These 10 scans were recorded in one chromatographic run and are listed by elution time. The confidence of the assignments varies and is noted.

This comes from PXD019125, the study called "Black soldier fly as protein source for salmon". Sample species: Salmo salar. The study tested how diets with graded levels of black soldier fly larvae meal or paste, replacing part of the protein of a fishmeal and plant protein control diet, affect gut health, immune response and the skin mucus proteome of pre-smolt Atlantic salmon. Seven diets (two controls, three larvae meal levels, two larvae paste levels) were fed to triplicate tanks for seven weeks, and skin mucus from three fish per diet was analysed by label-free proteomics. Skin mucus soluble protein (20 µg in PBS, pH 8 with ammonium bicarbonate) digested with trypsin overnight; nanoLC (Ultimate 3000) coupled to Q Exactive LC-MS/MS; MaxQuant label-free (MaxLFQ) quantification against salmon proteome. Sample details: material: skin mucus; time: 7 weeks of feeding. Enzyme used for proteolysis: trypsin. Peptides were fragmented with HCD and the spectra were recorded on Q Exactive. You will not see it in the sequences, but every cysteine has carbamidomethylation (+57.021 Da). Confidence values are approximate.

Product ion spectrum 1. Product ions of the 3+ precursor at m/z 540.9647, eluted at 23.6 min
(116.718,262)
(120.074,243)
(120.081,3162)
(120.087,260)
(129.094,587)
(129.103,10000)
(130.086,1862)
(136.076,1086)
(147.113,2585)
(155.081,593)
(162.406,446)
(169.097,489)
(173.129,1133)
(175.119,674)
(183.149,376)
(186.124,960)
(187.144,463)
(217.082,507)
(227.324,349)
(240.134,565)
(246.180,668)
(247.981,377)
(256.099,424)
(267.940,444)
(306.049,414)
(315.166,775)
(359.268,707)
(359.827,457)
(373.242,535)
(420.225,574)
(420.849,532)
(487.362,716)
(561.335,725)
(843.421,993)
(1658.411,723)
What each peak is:
m/z 120.081: imm F
m/z 129.103: y1-H2O
m/z 130.086: y1-NH3
m/z 147.113: y1
m/z 169.097: b2-NH3
m/z 186.124: b2
m/z 246.180: y2
m/z 315.166: b3
m/z 359.268: y3
m/z 487.362: y4
Top hit: GKESLGGNDFQKLVK as its M+1 isotope (probable, 90%)
PTMs: none
Organism: Salmo salar
Measured neutral mass: 1619.872 Da (M+1 peak)

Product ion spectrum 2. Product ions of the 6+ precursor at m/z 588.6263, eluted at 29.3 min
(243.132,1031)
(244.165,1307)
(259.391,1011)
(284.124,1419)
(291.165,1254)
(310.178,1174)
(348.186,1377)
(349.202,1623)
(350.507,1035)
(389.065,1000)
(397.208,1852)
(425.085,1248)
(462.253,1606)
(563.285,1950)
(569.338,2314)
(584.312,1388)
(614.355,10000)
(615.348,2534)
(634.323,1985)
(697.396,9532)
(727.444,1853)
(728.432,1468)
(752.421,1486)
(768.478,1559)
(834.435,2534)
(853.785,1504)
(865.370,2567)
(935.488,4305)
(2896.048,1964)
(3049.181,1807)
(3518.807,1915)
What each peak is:
m/z 291.165: y3
m/z 348.186: y4
m/z 349.202: b6²⁺
m/z 569.338: b5
m/z 697.396: b6
m/z 865.370: y9
Top hit: IARVEQVPFDSSALHTNKTMVAQHGMVDDGSGK as its M+1 isotope (possible, 60%)
Measured neutral mass: 3525.714 Da (M+1 peak)

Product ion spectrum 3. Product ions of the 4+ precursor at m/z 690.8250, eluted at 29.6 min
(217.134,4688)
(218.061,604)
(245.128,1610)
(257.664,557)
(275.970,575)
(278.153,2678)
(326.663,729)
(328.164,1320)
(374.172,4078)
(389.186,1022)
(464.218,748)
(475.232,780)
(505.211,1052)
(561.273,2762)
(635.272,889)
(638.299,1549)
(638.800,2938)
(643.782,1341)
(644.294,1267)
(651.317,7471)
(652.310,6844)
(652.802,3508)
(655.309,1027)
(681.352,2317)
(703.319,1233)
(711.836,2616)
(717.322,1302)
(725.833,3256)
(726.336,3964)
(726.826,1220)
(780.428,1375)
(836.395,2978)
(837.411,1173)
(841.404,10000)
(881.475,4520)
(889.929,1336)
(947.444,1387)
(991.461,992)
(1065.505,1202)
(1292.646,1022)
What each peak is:
m/z 278.153: y2
m/z 374.172: internal PFE
m/z 389.186: y3-H2O
m/z 505.211: internal PFEM
m/z 643.782: b10-NH3²⁺
m/z 651.317: y5
m/z 655.309: y11²⁺
m/z 717.322: b11-NH3²⁺
m/z 725.833: b11²⁺
m/z 726.336: b11²⁺ isotope
m/z 836.395: y7
m/z 1065.505: y9
Top hit: WGKEEREHNHFPFTQGQPFEMK as its M+1 isotope (probable, 90%)
PTMs: none
Organism: Salmo salar
Measured neutral mass: 2759.271 Da (M+1 peak)

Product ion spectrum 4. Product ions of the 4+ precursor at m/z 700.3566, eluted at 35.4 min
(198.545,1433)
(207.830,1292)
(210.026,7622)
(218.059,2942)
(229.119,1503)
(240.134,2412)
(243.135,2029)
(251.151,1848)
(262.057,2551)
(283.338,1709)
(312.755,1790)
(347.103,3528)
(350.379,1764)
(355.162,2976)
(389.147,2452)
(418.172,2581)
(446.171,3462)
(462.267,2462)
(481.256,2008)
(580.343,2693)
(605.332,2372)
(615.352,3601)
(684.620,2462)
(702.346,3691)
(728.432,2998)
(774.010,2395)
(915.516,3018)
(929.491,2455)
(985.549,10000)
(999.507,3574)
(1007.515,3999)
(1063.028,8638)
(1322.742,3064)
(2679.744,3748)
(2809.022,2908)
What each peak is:
m/z 389.147: internal CEV
m/z 615.352: y5
m/z 728.432: y6
m/z 985.549: y8
m/z 1063.028: y19²⁺
m/z 1322.742: y11
Top hit: IGCEVIGASTDSHFSHLAWINTPRK as its M+2 isotope (possible, 60%)
Measured neutral mass: 2797.397 Da (M+2 peak)

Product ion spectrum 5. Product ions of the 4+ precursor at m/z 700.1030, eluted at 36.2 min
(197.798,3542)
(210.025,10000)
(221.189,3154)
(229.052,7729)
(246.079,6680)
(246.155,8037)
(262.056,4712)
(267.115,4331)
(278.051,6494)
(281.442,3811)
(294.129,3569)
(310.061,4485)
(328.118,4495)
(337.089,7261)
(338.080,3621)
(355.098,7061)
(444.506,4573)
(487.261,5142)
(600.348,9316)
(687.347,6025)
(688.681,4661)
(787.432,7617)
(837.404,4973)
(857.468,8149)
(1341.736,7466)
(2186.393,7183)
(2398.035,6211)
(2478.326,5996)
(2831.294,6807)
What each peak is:
m/z 487.261: y4
m/z 600.348: y5
m/z 687.347: b6
m/z 857.468: b8
Top hit: KIGCEVIGASTDSHFSHLAWINTPR as its M+1 isotope (possible, 60%)
Measured neutral mass: 2796.383 Da (M+1 peak)

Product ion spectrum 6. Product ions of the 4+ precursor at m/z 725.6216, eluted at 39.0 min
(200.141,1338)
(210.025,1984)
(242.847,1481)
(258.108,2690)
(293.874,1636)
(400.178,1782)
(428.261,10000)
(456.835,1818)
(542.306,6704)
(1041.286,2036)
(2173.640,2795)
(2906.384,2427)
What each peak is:
m/z 258.108: b3
m/z 428.261: y4
m/z 542.306: y5
Top hit: AGELTGKVEAEFHLVTSEEAEKNPVGR as its M+2 isotope (possible, 60%)
Measured neutral mass: 2898.457 Da (M+2 peak)

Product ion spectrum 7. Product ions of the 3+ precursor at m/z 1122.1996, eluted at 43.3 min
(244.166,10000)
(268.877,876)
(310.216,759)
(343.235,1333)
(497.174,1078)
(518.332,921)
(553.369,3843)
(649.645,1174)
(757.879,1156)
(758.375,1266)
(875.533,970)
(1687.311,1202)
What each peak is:
m/z 244.166: y2
m/z 343.235: y3
m/z 553.369: y5
Top hit: IVTSAYKGGSGSQYN[Deamidated]LALEEDCMYGDPIVPK as its M+1 isotope (unlikely, 30%); else IVTSAYKGGSGSQYNLALEEDCMYGDPIVPK as its M+2 isotope (unlikely, 25%); else IVTSAYKGGSGSQ[Deamidated]YNLALEEDCMYGDPIVPK as its M+1 isotope (unlikely, 5%)
Measured neutral mass: 3363.577 Da (M+1 peak)

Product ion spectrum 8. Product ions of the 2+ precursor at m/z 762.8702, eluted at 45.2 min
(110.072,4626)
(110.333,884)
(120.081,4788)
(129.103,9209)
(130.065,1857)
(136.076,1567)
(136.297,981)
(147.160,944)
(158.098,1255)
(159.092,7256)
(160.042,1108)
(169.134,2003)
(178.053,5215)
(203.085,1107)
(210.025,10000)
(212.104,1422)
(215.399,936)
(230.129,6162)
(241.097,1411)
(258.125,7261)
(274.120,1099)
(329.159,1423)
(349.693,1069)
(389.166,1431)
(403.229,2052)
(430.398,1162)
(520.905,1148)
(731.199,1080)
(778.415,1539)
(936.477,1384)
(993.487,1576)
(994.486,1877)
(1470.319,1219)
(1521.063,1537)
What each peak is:
m/z 120.081: imm F
m/z 129.103: y1-H2O
m/z 159.092: imm W
m/z 230.129: a2
m/z 258.125: b2
m/z 274.120: internal AMA
m/z 389.166: b3
m/z 403.229: y4
m/z 778.415: y7
m/z 936.477: y9
m/z 993.487: y10
m/z 994.486: y10 isotope
Top hit: WAMAAGASFLDAQGK as its M+1 isotope (probable, 90%)
PTMs: none
Organism: Salmo salar
Measured neutral mass: 1523.726 Da (M+1 peak)

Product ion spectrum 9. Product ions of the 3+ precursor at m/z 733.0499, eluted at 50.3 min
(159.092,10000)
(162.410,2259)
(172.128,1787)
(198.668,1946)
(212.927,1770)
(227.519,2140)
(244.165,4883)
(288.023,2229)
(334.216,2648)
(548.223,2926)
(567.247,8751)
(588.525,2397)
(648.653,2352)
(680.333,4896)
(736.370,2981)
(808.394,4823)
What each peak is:
m/z 159.092: imm W
m/z 244.165: y2
m/z 567.247: b5
m/z 680.333: b6
m/z 808.394: b7
Top hit: HTDNVIQWLNAMTEKGLPK as its M+2 isotope (possible, 60%)
Measured neutral mass: 2196.128 Da (M+2 peak)

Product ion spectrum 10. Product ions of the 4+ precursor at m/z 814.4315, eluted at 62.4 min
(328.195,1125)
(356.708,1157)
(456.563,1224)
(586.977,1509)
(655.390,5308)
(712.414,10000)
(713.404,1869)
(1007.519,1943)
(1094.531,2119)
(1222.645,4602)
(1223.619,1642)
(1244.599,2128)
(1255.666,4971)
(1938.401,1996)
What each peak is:
m/z 328.195: y6²⁺
m/z 356.708: y7²⁺
m/z 655.390: y6
m/z 712.414: y7
m/z 1244.599: b11
m/z 1255.666: y12
Top hit: VDWTDAERSAIVGLWGKISVDEIGPQALAR as its M+2 isotope (possible, 60%)
Measured neutral mass: 3253.697 Da (M+2 peak)